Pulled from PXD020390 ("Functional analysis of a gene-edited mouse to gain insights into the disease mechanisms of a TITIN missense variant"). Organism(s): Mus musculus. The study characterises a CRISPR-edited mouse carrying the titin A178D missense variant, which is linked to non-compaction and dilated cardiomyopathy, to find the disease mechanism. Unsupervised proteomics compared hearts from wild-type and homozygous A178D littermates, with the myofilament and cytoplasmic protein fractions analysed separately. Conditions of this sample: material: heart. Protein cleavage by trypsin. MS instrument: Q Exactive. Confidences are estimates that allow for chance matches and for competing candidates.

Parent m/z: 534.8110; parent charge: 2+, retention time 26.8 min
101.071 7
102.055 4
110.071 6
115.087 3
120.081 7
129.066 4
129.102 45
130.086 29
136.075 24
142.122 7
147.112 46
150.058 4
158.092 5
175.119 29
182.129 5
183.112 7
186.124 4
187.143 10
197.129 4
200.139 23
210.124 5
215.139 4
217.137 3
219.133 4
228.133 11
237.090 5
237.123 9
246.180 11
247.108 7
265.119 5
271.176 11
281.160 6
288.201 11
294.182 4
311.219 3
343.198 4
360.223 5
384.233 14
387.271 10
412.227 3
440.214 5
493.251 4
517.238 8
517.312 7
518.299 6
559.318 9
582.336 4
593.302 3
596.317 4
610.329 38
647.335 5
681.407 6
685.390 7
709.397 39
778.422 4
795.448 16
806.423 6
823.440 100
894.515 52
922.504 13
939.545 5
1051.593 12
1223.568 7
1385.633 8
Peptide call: NLRPEVNVK
Match probability: 0.99
Elemental formula: C46H81N15O14
Error: -1.2 ppm
Bonds covered: 6 of 8
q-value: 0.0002
Protein: MKIAA4087 protein (Lama2, Q5DTP0)
Organism: Mus musculus
Order not shown by the fragments: N1-L2, P4-E5
Ions assigned:
* 102.055 = immonium E
* 129.102 = y1-H2O
* 130.086 = y1-NH3
* 147.112 = y1
* 200.139 = a2
* 210.124 = b2-H2O
* 228.133 = b2
* 246.180 = y2
* 343.198 = y6(2+)
* 360.223 = y3
* 384.233 = b3
* 412.227 = b7(2+)
* 440.214 = internal-PEVN
* 582.336 = a5
* 593.302 = b5-NH3
* 610.329 = b5
* 685.390 = y6
* 709.397 = b6
* 795.448 = a7
* 823.440 = b7
* 894.515 = a8
* 922.504 = b8